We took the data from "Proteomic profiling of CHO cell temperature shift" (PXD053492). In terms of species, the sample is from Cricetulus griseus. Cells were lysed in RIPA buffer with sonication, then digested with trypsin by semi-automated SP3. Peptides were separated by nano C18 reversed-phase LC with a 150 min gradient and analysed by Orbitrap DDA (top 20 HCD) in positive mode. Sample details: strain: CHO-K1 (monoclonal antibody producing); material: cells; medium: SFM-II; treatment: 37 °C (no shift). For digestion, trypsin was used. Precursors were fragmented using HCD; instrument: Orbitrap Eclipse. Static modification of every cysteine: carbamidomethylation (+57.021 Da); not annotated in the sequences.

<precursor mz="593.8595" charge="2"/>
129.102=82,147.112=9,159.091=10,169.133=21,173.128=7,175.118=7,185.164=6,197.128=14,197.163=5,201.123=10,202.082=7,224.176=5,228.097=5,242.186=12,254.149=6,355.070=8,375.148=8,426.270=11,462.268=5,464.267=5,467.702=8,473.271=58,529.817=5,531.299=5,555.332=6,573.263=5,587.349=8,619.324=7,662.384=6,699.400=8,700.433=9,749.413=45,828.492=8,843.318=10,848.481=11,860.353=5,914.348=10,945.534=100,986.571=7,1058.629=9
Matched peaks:
175.118 y1+ +R
462.268 y4+ +SIS
662.384 y6+ +SL
749.413 y7+ +S
848.481 y8+ +V
945.534 y9+ +P
473.271 y9++
1058.629 y10+ +L
529.817 y10++
242.186 b2+ +KL
464.267 y9-H2O++
224.176 b2-H2O+
169.133 int. PV-CO
173.128 int. SL-CO
197.128 int. PV
201.123 int. SL
Candidate peptides:
#1 KLPVSSLSISR | very high, 99%
Theoretical neutral mass: 1185.7081 Da
Precursor error: -3.1 ppm
Matched intensity: 56%
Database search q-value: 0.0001
Source protein: Small ribosomal subunit protein mS27 (Mrps27, G3HIT8)
Residues: 64-74
Species: Cricetulus griseus
Neutral mass: 1185.704 Da
Order not fixed by the main ion series: S6-L7, S8-S10